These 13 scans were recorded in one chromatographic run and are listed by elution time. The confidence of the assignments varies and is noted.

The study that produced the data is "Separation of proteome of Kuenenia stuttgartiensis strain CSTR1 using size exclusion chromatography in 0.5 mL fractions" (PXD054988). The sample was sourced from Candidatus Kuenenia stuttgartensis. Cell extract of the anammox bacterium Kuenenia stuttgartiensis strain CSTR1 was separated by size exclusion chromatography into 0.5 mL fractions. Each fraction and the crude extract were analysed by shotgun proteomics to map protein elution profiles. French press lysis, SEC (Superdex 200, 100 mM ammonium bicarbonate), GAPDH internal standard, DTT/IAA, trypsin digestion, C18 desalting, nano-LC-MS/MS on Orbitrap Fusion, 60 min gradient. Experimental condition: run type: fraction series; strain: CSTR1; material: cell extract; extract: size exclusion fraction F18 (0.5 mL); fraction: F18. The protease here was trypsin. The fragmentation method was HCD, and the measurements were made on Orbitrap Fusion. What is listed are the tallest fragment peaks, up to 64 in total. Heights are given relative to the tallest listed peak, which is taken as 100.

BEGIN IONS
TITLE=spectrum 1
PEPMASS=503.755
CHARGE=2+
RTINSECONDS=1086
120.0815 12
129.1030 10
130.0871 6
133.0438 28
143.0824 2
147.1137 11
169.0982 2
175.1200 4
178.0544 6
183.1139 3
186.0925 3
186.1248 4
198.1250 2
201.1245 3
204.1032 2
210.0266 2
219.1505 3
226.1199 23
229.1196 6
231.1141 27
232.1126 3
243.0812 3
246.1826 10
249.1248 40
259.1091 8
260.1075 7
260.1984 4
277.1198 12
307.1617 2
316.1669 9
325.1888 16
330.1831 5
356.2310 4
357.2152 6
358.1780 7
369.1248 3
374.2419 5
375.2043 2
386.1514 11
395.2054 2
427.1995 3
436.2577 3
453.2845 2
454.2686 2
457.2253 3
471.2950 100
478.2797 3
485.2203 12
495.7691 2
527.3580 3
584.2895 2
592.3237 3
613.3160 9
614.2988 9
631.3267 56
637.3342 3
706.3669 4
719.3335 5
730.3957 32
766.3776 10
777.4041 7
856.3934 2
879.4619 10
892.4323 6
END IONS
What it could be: {"EFVC[Carbamidomethyl]PQVK": "almost certain"}
PTMs: carbamidomethylation on C4 | Share of listed intensity explained: 73% | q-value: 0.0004
Ion assignments:
m/z 120.0815: Imm-F
m/z 129.1030: y(1)-18
m/z 130.0871: y(1)-17
m/z 133.0438: Imm-C(cam)
m/z 147.1137: y(1)
m/z 198.1250: PQ-28 internal
m/z 226.1199: PQ internal
m/z 232.1126: VC[Carbamidomethyl]-28 internal
m/z 246.1826: y(2)
m/z 249.1248: a(2)
m/z 259.1091: b(2)-18
m/z 260.1075: VC[Carbamidomethyl] internal
m/z 277.1198: b(2)
m/z 316.1669: y(5)^2+
m/z 325.1888: PQV internal
m/z 356.2310: y(3)-18
m/z 357.2152: y(3)-17
m/z 358.1780: b(3)-18
m/z 374.2419: y(3)
m/z 386.1514: C[Carbamidomethyl]PQ internal
m/z 453.2845: y(4)-18
m/z 454.2686: y(4)-17
m/z 471.2950: y(4)
m/z 485.2203: VC[Carbamidomethyl]PQ internal
m/z 614.2988: y(5)-17
m/z 631.3267: y(5)
m/z 730.3957: y(6)
Probable second peptide in the scan: LDANNGFVR, charge 2, m/z 503.26; its peaks: y(1) 175.1200, b(2) 229.1196, y(4) 478.2797, y(5) 592.3237, y(6) 706.3669, y(7) 777.4041, y(8) 892.4323

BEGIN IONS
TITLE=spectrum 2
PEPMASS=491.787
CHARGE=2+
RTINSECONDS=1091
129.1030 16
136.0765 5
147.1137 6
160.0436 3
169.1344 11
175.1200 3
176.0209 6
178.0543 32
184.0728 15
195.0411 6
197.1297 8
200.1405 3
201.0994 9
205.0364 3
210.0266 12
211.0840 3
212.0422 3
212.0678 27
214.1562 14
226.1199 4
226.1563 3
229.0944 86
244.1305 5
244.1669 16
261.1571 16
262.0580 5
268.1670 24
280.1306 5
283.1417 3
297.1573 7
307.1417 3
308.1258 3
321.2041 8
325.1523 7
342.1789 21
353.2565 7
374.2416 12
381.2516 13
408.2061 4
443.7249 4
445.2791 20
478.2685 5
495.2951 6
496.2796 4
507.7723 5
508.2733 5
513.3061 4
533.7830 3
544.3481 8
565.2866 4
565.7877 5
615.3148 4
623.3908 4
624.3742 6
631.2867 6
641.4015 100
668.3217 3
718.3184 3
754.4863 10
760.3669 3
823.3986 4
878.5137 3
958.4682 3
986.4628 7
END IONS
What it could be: {"NNIPVALNK": "almost certain"}
PTMs: none | Share of listed intensity explained: 63% | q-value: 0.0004
Ion assignments:
m/z 129.1030: y(1)-18
m/z 147.1137: y(1)
m/z 169.1344: PV-28 internal
m/z 197.1297: PV internal
m/z 201.0994: a(2)
m/z 211.0840: b(2)-18
m/z 212.0678: b(2)-17
m/z 229.0944: b(2)
m/z 244.1305: y(2)-17
m/z 261.1571: y(2)
m/z 268.1670: PVA internal
m/z 321.2041: y(6)^2+
m/z 325.1523: b(3)-17
m/z 342.1789: b(3)
m/z 374.2416: y(3)
m/z 381.2516: IPVA internal
m/z 445.2791: y(4)
m/z 495.2951: PVALN internal
m/z 544.3481: y(5)
m/z 624.3742: y(6)-17
m/z 641.4015: y(6)
m/z 754.4863: y(7)

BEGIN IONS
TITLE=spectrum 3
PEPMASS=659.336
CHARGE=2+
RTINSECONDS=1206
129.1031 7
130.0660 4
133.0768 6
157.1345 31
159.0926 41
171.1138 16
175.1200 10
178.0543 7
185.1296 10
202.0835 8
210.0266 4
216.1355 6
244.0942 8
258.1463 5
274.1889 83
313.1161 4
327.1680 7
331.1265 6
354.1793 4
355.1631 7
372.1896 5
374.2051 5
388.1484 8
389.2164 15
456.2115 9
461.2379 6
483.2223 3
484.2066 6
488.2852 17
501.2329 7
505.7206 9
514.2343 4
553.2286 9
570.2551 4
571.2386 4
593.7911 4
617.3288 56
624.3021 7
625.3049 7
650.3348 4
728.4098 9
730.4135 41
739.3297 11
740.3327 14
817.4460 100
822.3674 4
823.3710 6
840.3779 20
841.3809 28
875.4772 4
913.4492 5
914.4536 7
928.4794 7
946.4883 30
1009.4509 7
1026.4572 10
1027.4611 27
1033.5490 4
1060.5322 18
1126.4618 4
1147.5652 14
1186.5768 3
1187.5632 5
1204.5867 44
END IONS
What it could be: {"IGSNESIEVDVR": "almost certain"}
PTMs: none | Share of listed intensity explained: 65% | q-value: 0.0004
Ion assignments:
m/z 171.1138: b(2)
m/z 175.1200: y(1)
m/z 202.0835: SN internal
m/z 244.0942: NE internal
m/z 258.1463: b(3)
m/z 274.1889: y(2)
m/z 313.1161: SNE-18 internal
m/z 331.1265: SNE internal
m/z 354.1793: b(4)-18
m/z 355.1631: b(4)-17
m/z 372.1896: b(4)
m/z 388.1484: GSNE internal
m/z 389.2164: y(3)
m/z 483.2223: b(5)-18
m/z 484.2066: b(5)-17
m/z 488.2852: y(4)
m/z 501.2329: b(5)
m/z 570.2551: b(6)-18
m/z 571.2386: b(6)-17
m/z 593.7911: y(11)-18^2+
m/z 617.3288: y(5)
m/z 650.3348: precursor-18^2+
m/z 730.4135: y(6)
m/z 817.4460: y(7)
m/z 928.4794: y(8)-18
m/z 946.4883: y(8)
m/z 1027.4611: b(10)-17
m/z 1060.5322: y(9)
m/z 1147.5652: y(10)
m/z 1186.5768: y(11)-18
m/z 1187.5632: y(11)-17
m/z 1204.5867: y(11)

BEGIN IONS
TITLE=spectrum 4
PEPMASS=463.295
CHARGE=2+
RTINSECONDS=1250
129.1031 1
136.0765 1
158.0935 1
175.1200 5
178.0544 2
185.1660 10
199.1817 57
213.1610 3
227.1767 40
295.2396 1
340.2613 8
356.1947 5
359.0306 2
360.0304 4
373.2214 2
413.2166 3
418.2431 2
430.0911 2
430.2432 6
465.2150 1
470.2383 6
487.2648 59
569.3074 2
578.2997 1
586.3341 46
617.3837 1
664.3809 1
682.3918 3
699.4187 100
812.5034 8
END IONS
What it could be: {"IILVGGPTR": "almost certain"}
PTMs: none | Share of listed intensity explained: 95% | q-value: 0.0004
Ion assignments:
m/z 158.0935: y(1)-17
m/z 175.1200: y(1)
m/z 185.1660: LV-28 internal
m/z 199.1817: a(2)
m/z 213.1610: LV internal
m/z 227.1767: b(2)
m/z 340.2613: b(3)
m/z 356.1947: y(3)-17
m/z 373.2214: y(3)
m/z 413.2166: y(4)-17
m/z 430.2432: y(4)
m/z 470.2383: y(5)-17
m/z 487.2648: y(5)
m/z 569.3074: y(6)-17
m/z 586.3341: y(6)
m/z 682.3918: y(7)-17
m/z 699.4187: y(7)
m/z 812.5034: y(8)

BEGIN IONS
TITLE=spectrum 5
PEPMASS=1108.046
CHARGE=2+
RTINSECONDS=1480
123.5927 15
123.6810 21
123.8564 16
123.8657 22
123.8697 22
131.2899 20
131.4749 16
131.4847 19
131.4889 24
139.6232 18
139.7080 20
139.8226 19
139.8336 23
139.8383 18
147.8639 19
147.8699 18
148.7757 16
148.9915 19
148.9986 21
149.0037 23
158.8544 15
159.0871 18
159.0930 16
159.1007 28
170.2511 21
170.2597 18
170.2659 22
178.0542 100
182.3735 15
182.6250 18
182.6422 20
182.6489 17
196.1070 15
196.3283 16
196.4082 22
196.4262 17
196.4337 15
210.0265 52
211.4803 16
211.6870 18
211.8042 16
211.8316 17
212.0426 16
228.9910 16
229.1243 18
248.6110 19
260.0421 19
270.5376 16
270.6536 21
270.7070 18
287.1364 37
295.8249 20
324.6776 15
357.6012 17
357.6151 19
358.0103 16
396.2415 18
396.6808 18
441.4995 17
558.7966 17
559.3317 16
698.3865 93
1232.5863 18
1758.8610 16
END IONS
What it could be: {"TGQVAGAALDVFEEEPPKDNK": "about even"}
Ion assignments:
m/z 287.1364: b(3)
m/z 698.3865: y(6)
m/z 1232.5863: y(10)
m/z 1758.8610: y(16)

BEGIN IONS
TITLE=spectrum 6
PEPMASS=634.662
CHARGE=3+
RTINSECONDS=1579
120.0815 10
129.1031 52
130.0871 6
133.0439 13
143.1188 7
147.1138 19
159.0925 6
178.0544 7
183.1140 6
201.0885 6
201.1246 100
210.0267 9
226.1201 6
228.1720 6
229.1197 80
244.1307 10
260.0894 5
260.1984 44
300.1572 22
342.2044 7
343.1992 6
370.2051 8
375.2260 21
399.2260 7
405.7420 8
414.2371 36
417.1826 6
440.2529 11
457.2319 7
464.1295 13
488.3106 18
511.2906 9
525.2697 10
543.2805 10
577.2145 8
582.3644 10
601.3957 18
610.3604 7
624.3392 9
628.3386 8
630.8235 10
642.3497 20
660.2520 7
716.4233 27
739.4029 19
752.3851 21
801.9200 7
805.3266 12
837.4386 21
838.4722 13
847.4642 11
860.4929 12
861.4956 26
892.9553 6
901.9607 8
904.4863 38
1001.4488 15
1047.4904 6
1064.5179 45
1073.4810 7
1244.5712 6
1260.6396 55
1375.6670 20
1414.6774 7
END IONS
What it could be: {"VEAVKDPVC[Carbamidomethyl]GMDIIDIK": "almost certain"}
PTMs: carbamidomethylation on C9 | Share of listed intensity explained: 81% | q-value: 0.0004
Ion assignments:
m/z 129.1031: y(1)-18
m/z 130.0871: y(1)-17
m/z 133.0439: Imm-C(cam)
m/z 147.1138: y(1)
m/z 201.0885: EA internal
m/z 201.1246: a(2)
m/z 228.1720: VK internal
m/z 229.1197: b(2)
m/z 244.1307: KD internal
m/z 260.1984: y(2)
m/z 300.1572: b(3)
m/z 342.2044: DII internal
m/z 343.1992: VKD internal
m/z 370.2051: b(7)^2+
m/z 375.2260: y(3)
m/z 399.2260: b(4)
m/z 414.2371: AVKD internal
m/z 417.1826: GMDI internal
m/z 440.2529: VKDP internal
m/z 457.2319: DIID internal
m/z 464.1295: C[Carbamidomethyl]GMD internal
m/z 488.3106: y(4)
m/z 601.3957: y(5)
m/z 624.3392: b(6)-18
m/z 630.8235: y(11)^2+
m/z 642.3497: b(6)
m/z 660.2520: PVC[Carbamidomethyl]GMD internal
m/z 716.4233: y(6)
m/z 739.4029: b(7)
m/z 752.3851: y(13)^2+
m/z 801.9200: y(14)^2+
m/z 837.4386: y(15)^2+
m/z 838.4722: b(8)
m/z 847.4642: y(7)
m/z 892.9553: y(16)-18^2+
m/z 901.9607: y(16)^2+
m/z 904.4863: y(8)
m/z 1047.4904: y(9)-17
m/z 1064.5179: y(9)
m/z 1260.6396: y(11)
m/z 1375.6670: y(12)
m/z 1414.6774: b(13)

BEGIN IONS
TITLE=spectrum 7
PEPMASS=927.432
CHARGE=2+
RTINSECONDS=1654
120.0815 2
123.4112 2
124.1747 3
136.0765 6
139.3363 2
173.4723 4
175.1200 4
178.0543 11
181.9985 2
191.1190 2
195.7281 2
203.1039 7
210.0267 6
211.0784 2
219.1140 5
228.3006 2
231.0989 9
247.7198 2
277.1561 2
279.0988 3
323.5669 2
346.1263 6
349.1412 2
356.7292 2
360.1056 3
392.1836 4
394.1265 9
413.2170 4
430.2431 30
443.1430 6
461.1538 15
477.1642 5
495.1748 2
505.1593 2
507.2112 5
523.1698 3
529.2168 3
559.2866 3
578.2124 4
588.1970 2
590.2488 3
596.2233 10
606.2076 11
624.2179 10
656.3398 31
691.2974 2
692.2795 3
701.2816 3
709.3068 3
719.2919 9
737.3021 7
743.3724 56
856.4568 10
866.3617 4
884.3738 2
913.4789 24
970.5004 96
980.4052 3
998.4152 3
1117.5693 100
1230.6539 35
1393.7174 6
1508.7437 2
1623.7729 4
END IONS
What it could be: {"TEDDYLFGGISPEPSAR": "almost certain"}
PTMs: none | Share of listed intensity explained: 87% | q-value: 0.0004
Ion assignments:
m/z 120.0815: Imm-F
m/z 136.0765: Imm-Y
m/z 175.1200: y(1)
m/z 203.1039: a(2)
m/z 231.0989: b(2)
m/z 277.1561: YL internal
m/z 279.0988: DY internal
m/z 346.1263: b(3)
m/z 360.1056: EDD internal
m/z 392.1836: DYL internal
m/z 394.1265: DDY internal
m/z 413.2170: y(4)-17
m/z 430.2431: y(4)
m/z 443.1430: b(4)-18
m/z 461.1538: b(4)
m/z 507.2112: DDYL internal
m/z 523.1698: EDDY internal
m/z 559.2866: y(5)
m/z 596.2233: a(5)
m/z 606.2076: b(5)-18
m/z 624.2179: b(5)
m/z 656.3398: y(6)
m/z 709.3068: a(6)
m/z 719.2919: b(6)-18
m/z 737.3021: b(6)
m/z 743.3724: y(7)
m/z 856.4568: y(8)
m/z 866.3617: b(7)-18
m/z 884.3738: b(7)
m/z 913.4789: y(9)
m/z 970.5004: y(10)
m/z 980.4052: b(9)-18
m/z 998.4152: b(9)
m/z 1117.5693: y(11)
m/z 1230.6539: y(12)
m/z 1393.7174: y(13)
m/z 1508.7437: y(14)
m/z 1623.7729: y(15)

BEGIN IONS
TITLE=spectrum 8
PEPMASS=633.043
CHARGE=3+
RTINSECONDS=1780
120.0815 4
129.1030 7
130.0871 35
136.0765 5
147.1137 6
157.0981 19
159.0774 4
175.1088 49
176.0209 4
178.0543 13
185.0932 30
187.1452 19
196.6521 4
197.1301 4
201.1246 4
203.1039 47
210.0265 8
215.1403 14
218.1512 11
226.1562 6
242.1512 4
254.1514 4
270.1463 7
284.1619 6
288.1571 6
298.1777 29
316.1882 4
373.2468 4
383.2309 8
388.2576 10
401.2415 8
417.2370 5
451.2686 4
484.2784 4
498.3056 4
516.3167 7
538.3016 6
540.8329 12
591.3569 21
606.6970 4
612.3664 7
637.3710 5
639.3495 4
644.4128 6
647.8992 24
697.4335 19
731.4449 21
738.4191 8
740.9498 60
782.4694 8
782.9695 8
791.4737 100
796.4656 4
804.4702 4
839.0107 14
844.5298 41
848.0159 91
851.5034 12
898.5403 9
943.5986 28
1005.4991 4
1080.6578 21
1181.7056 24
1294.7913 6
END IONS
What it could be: {"TTLTSVITHVLSKQGLAK": "almost certain"}
PTMs: none | Share of listed intensity explained: 84% | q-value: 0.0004
Ion assignments:
m/z 129.1030: y(1)-18
m/z 130.0871: y(1)-17
m/z 147.1137: y(1)
m/z 175.1088: a(2)
m/z 185.0932: b(2)-18
m/z 187.1452: TL-28 internal
m/z 197.1301: TL-18 internal
m/z 201.1246: y(2)-17
m/z 203.1039: b(2)
m/z 215.1403: TL internal
m/z 218.1512: y(2)
m/z 242.1512: GLA internal
m/z 270.1463: TSV-18 internal
m/z 288.1571: TSV internal
m/z 298.1777: b(3)-18
m/z 316.1882: b(3)
m/z 388.2576: y(4)
m/z 401.2415: LTSV internal
m/z 417.2370: b(4)
m/z 451.2686: VITH internal
m/z 516.3167: y(5)
m/z 540.8329: y(10)^2+
m/z 591.3569: y(11)^2+
m/z 644.4128: y(6)
m/z 647.8992: y(12)^2+
m/z 697.4335: y(13)^2+
m/z 731.4449: y(7)
m/z 740.9498: y(14)^2+
m/z 782.4694: y(15)-18^2+
m/z 782.9695: y(15)-18^2+ iso1
m/z 791.4737: y(15)^2+
m/z 839.0107: y(16)-18^2+
m/z 844.5298: y(8)
m/z 848.0159: y(16)^2+
m/z 898.5403: y(17)^2+
m/z 943.5986: y(9)
m/z 1080.6578: y(10)
m/z 1181.7056: y(11)
m/z 1294.7913: y(12)

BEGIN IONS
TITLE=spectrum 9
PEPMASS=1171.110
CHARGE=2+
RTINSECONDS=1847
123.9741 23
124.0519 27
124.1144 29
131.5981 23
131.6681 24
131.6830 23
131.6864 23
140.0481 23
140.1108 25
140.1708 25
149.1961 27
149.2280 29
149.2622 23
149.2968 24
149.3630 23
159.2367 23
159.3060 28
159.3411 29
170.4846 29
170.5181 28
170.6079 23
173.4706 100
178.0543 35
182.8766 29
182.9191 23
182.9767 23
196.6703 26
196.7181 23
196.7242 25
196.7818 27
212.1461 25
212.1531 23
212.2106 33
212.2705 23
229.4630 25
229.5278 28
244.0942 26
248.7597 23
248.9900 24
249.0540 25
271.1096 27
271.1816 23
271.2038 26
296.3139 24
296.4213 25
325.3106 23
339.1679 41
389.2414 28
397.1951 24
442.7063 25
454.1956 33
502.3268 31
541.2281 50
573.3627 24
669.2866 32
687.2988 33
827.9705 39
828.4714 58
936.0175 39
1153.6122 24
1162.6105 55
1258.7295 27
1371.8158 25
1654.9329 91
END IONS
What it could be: {"EVQDSQPADISEKDLLALIEK": "highly likely"}
PTMs: none | Share of listed intensity explained: 29% | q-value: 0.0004
Ion assignments:
m/z 339.1679: b(3)-18
m/z 389.2414: y(3)
m/z 454.1956: b(4)-18
m/z 502.3268: y(4)
m/z 541.2281: b(5)-18
m/z 573.3627: y(5)
m/z 669.2866: b(6)-18
m/z 687.2988: b(6)
m/z 827.9705: y(15)^2+
m/z 828.4714: y(15)^2+ iso1
m/z 1162.6105: precursor-17^2+
m/z 1258.7295: y(11)
m/z 1371.8158: y(12)
m/z 1654.9329: y(15)

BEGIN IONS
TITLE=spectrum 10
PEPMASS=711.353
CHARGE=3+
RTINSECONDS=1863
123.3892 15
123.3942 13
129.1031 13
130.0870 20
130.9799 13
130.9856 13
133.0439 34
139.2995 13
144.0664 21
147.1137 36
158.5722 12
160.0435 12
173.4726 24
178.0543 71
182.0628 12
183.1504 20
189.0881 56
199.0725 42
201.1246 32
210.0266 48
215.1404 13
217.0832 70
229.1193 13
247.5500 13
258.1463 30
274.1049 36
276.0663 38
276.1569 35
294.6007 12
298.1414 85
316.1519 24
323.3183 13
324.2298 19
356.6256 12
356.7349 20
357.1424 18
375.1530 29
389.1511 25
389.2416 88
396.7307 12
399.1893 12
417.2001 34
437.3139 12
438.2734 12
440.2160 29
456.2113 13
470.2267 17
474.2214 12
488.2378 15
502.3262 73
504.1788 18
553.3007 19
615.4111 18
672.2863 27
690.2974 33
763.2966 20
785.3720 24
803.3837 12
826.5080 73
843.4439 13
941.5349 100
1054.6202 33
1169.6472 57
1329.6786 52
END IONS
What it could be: {"DTVTGDTLC[Carbamidomethyl]DLDNPIILEK": "almost certain"}
PTMs: carbamidomethylation on C9 | Share of listed intensity explained: 76% | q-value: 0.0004
Ion assignments:
m/z 129.1031: y(1)-18
m/z 130.0870: y(1)-17
m/z 133.0439: Imm-C(cam)
m/z 147.1137: y(1)
m/z 189.0881: a(2)
m/z 199.0725: b(2)-18
m/z 201.1246: TV internal
m/z 215.1404: TL internal
m/z 217.0832: b(2)
m/z 229.1193: DL internal
m/z 258.1463: y(2)-18
m/z 274.1049: TGD internal
m/z 276.0663: C[Carbamidomethyl]D internal
m/z 276.1569: y(2)
m/z 298.1414: b(3)-18
m/z 316.1519: b(3)
m/z 324.2298: PII internal
m/z 356.7349: y(6)^2+
m/z 375.1530: TGDT internal
m/z 389.1511: LC[Carbamidomethyl]D internal
m/z 389.2416: y(3)
m/z 399.1893: b(4)-18
m/z 417.2001: b(4)
m/z 437.3139: PIIL internal
m/z 438.2734: NPII internal
m/z 440.2160: LDNP internal
m/z 456.2113: b(5)-18
m/z 474.2214: b(5)
m/z 502.3262: y(4)
m/z 504.1788: C[Carbamidomethyl]DLD internal
m/z 615.4111: y(5)
m/z 672.2863: b(7)-18
m/z 690.2974: b(7)
m/z 785.3720: b(8)-18
m/z 803.3837: b(8)
m/z 826.5080: y(7)
m/z 941.5349: y(8)
m/z 1054.6202: y(9)
m/z 1169.6472: y(10)
m/z 1329.6786: y(11)

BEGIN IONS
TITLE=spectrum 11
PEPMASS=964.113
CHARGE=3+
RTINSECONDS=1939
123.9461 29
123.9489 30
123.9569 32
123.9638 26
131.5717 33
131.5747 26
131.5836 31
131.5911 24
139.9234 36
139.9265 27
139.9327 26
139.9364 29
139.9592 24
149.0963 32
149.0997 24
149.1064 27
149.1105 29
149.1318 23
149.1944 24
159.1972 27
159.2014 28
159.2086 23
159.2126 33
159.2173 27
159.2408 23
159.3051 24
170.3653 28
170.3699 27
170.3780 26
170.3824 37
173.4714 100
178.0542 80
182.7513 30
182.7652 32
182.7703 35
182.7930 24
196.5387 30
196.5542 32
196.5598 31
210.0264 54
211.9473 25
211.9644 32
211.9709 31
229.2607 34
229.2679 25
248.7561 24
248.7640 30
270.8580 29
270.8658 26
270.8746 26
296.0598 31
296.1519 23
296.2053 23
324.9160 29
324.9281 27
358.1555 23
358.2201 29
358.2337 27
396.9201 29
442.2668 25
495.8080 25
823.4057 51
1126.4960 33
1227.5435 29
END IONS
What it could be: {"GFSSQPSPGYSNIIVETGDMPFDSMVK": "about even"}
Ion assignments:
m/z 823.4057: y(7)
m/z 1126.4960: y(10)
m/z 1227.5435: y(11)

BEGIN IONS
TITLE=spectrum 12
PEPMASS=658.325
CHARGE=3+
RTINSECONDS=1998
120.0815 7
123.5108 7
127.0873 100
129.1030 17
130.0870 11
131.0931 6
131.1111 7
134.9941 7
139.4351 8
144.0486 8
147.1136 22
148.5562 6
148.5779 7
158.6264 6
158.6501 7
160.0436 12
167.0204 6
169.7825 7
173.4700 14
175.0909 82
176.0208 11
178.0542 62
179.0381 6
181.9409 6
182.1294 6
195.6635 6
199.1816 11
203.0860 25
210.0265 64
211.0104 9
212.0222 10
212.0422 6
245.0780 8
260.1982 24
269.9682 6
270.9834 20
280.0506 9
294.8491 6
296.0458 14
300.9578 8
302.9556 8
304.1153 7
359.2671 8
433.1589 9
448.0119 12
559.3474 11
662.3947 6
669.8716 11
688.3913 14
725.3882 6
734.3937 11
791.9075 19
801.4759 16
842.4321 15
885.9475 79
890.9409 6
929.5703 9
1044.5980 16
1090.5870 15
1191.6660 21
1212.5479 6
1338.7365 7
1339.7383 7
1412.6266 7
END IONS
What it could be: {"AMSTDEFFDKLEAEVLK": "almost certain"}
PTMs: none | Share of listed intensity explained: 47% | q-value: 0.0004
Ion assignments:
m/z 120.0815: Imm-F
m/z 129.1030: y(1)-18
m/z 130.0870: y(1)-17
m/z 147.1136: y(1)
m/z 175.0909: a(2)
m/z 203.0860: b(2)
m/z 245.0780: DE internal
m/z 260.1982: y(2)
m/z 304.1153: STD internal
m/z 359.2671: y(3)
m/z 433.1589: STDE internal
m/z 559.3474: y(5)
m/z 669.8716: y(11)^2+
m/z 688.3913: y(6)
m/z 725.3882: y(12)-18^2+
m/z 734.3937: y(12)^2+
m/z 791.9075: y(13)^2+
m/z 801.4759: y(7)
m/z 842.4321: y(14)^2+
m/z 885.9475: y(15)^2+
m/z 929.5703: y(8)
m/z 1044.5980: y(9)
m/z 1191.6660: y(10)
m/z 1338.7365: y(11)
m/z 1339.7383: y(11) iso1

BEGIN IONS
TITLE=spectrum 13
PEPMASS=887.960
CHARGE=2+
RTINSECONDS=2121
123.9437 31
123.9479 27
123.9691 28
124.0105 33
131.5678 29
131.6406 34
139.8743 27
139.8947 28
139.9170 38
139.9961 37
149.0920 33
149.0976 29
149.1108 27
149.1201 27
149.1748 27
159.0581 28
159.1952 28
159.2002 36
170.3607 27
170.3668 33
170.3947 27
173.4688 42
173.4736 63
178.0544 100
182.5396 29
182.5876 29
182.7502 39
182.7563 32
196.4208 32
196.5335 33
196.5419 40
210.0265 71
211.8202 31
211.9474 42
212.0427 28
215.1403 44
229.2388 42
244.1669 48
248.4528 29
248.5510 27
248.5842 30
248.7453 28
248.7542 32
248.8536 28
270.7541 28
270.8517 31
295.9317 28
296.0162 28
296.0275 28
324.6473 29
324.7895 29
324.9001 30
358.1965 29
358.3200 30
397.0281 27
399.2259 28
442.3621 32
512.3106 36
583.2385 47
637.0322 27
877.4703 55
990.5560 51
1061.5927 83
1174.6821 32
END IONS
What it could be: {"EIDNELAIVEEYLPK": "highly likely"}
PTMs: none | Share of listed intensity explained: 16% | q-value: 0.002
Ion assignments:
m/z 215.1403: a(2)
m/z 244.1669: y(2)
m/z 583.2385: b(5)-18
m/z 877.4703: y(7)
m/z 990.5560: y(8)
m/z 1061.5927: y(9)
m/z 1174.6821: y(10)